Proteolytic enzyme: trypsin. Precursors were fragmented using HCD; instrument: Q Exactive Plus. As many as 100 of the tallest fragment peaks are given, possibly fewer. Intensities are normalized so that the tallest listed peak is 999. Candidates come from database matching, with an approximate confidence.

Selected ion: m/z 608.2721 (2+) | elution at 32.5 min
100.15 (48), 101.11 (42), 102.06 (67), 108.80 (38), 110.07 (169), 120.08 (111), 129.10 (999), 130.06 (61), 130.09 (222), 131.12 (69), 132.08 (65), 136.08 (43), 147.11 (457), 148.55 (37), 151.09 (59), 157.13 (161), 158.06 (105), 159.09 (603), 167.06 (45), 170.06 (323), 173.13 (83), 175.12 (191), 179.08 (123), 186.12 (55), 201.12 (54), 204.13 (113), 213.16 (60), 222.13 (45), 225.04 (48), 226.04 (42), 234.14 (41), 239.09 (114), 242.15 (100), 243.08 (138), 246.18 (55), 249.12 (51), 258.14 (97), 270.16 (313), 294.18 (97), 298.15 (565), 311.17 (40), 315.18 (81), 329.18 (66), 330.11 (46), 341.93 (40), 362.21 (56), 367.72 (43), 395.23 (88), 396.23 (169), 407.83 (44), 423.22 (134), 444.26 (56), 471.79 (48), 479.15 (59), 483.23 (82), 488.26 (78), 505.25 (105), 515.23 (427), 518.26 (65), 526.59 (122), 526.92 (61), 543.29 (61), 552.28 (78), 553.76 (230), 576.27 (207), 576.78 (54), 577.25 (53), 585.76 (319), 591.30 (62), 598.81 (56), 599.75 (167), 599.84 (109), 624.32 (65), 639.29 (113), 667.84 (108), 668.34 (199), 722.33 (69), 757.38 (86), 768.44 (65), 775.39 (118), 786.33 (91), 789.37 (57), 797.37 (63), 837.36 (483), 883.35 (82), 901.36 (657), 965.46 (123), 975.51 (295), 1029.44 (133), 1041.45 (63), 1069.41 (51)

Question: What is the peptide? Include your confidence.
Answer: WKDM[+15.9949]SEFEK
Posterior probability: 99%

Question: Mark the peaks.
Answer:
101.11 → K immonium
102.06 → E immonium
120.08 → F immonium
129.10 → y1-H2O
130.09 → y1-NH3
147.11 → y1
159.09 → W immonium
258.14 → y2-H2O
298.15 → b2-NH3
315.18 → b2
423.22 → y3
483.23 → y8-CH4SO²⁺
515.23 → y8²⁺
576.27 → parent-CH4SO²⁺
577.25 → b4
599.75 → parent-NH3²⁺
639.29 → y5
786.33 → y6
837.36 → y7-CH4SO
883.35 → y7-H2O
901.36 → y7
965.46 → y8-CH4SO
1029.44 → y8
Apparently also in the isolation window: IQSIKEEVDR [z=2] - y1 175.12, b2 242.15, b3 329.18, y4 518.26, y6 775.39, y8 975.51